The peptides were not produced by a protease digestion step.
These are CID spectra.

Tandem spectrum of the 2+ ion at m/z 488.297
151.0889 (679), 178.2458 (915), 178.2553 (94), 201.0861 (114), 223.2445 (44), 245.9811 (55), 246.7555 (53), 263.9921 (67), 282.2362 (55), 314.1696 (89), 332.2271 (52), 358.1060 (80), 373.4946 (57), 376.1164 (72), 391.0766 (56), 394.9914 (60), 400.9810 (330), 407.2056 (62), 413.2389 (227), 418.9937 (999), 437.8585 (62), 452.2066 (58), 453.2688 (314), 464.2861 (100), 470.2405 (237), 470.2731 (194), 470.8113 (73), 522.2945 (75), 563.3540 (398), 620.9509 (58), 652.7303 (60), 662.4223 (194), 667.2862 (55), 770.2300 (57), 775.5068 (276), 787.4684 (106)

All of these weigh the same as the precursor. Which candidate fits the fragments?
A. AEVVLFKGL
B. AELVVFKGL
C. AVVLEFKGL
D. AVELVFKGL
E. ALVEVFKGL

B, sequence AELVVFKGL. Matches among the b and y ions: 4 for A, 8 for B, 2 for C, 4 for D and 4 for E.

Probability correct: 99%
Peak identities:
464.2861  y4
563.3540  y5
662.4223  y6
775.5068  y7
201.0861  b2
314.1696  b3
413.2389  b4
787.4684  b7